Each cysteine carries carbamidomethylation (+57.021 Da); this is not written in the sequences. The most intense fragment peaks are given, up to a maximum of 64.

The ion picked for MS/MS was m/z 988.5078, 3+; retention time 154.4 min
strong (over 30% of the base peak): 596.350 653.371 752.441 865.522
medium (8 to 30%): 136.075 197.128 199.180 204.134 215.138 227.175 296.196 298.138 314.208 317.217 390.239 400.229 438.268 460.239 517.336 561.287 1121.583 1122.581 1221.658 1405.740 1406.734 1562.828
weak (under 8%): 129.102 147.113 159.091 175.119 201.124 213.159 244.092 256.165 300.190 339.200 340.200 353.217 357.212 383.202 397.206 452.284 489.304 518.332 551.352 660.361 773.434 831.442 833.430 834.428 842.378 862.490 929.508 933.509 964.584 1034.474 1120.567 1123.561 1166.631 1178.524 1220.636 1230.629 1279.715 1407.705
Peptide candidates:
1. IIYVGSAESEEYDQVLDSVLVGPVPAGR picked at isotope +1 (90%)
Modified residues: none
Chemical formula: C132H208N32O45
Theoretical neutral mass: 2961.4971 Da
Matched intensity: 50%
Protein: Histone chaperone ASF1A (ASF1A, Q9Y294)
Position in protein: 42-69
Protein's organism: Homo sapiens
Neutral mass: 2962.502 Da (M+1 peak)
Order not fixed by the main ion series: G5-E8, S9-V15, D17-S18, P23-V24, P25-G27
Marked peaks: 653.371 y7 | 596.350 y6 | 752.441 y8 | 865.522 y9 | 400.229 y4 | 390.239 b3 | 136.075 imm. Y | 227.175 b2 | 199.180 a2 | 197.128 PV internal | 489.304 b4 | 383.202 y4-NH3 | 1279.715 y13 | 244.092 DQ internal | 1166.631 y12 | 175.119 y1 | 964.584 y10 | 213.159 VL internal | 300.190 SVL internal | 834.428 b8 13C | 353.217 VGPV internal | 833.430 b8

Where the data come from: Sample from Homo sapiens. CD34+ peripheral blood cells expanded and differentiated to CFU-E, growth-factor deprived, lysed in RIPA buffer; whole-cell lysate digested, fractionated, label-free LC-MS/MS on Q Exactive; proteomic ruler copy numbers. The sample: strain: primary erythroid progenitor (CFU-E) cells; material: whole cell lysate; clinical group: healthy donor; treatment: unstimulated, growth factor deprived; method: label-free LC-MS/MS, Q Exactive. The proteins were cleaved with trypsin. MS/MS fragmentation: HCD.